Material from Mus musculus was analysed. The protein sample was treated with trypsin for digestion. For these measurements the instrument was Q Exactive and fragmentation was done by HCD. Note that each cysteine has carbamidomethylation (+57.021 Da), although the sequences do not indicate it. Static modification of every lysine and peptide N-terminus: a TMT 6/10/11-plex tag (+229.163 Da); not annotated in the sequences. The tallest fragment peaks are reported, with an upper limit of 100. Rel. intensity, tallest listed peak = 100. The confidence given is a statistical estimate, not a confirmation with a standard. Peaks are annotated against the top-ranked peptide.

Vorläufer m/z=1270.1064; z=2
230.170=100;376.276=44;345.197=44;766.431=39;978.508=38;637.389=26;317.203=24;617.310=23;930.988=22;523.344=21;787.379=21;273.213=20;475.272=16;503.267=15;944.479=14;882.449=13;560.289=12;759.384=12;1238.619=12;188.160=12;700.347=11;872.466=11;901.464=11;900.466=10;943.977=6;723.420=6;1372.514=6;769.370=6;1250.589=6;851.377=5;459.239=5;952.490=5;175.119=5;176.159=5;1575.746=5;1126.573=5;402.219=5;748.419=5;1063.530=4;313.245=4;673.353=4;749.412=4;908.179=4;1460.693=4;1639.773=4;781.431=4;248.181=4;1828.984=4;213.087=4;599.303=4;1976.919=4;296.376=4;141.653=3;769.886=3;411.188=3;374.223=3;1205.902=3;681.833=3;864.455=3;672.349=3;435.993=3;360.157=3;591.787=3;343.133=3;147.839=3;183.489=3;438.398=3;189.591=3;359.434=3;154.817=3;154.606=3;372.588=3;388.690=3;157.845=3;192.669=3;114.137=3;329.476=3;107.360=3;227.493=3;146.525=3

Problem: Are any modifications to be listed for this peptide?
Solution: Yes, modified as follows: oxidation on M6.

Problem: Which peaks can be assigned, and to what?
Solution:
- int(PD), 213.087
- whole tag, 230.170
- a1, 317.203
- b1, 345.197
- int(FPD), 360.157
- a2, 374.223
- y1, 376.276
- b2, 402.219
- a3, 475.272
- b3, 503.267
- y2, 523.344
- b4, 560.289
- b5-H2O, 599.303
- b5, 617.310
- y3, 637.389
- b6-CH4SO, 700.347
- y4-H2O, 748.419
- y4, 766.431
- b7-CH4SO, 787.379
- b7, 851.377
- b8-CH4SO, 900.466
- b8-CH4SO M+1, 901.464
- y6, 978.508
- b9-CH4SO, 1063.530
- y11, 1575.746

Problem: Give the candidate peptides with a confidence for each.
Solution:
#1 DGTGGM[Oxidation]SIYGETFPDENFK [0.99]